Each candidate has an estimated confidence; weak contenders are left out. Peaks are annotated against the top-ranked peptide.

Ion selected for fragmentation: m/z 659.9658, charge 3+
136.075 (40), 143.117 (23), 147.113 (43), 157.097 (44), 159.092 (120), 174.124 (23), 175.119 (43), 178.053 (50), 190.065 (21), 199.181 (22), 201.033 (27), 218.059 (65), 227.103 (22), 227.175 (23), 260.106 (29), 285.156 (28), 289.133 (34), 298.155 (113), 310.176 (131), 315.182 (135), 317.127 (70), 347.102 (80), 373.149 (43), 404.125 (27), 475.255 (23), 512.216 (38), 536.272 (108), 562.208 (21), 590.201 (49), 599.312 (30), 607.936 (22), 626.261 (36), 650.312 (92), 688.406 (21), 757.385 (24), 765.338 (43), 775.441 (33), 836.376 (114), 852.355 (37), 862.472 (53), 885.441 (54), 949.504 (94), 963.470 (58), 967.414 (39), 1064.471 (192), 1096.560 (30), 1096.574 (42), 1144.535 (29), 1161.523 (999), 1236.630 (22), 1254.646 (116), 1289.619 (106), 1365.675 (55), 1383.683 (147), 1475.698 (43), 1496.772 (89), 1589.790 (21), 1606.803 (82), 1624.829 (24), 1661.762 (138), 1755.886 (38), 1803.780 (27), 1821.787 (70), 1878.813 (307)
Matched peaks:
y1 +K 147.113
y2 +Y 310.176
y4 +PE 536.272
y5 +N 650.312
y6 +D 765.338
y7 +A 836.376
y8 +M 967.414
y9 +P 1064.471
y10 +P 1161.523
y11 +K 1289.619
y12 +W 1475.698
y14 +GE 1661.762
y15 +C[Carbamidomethyl] 1821.787
y15+++ 607.936
y16 +G 1878.813
b2 +VG 157.097
b3 +C[Carbamidomethyl] 317.127
y15-H2O 1803.780
a3 289.133
int GC[Carbamidomethyl]-CO 190.065
int GC[Carbamidomethyl] 218.059
int PE 227.103
int WK 315.182
int C[Carbamidomethyl]GE 347.102
int GEW 373.149
int GC[Carbamidomethyl]GE 404.125
int PPMAD 512.216
int PPMADN 626.261
imm. Y 136.075
imm. W 159.092
Best hit: VGC[Carbamidomethyl]GEWKPPMADNPEYK
How sure: firm
Molecular formula: C87H128N22O27S2
Calculated mass: 1976.8761 Da
Precursor mass error: -0.3 ppm
From protein: Calnexin (NEMVEDRAFT_v1g80092, A7RFV3)
Order not shown by the fragments: G4-E5, P14-E15

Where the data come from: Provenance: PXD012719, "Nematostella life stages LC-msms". Organism of origin: Nematostella vectensis. Enzymatic digestion was performed using trypsin. Run on Q Exactive. The software merged each recognised isotope cluster into one peak at charge 1.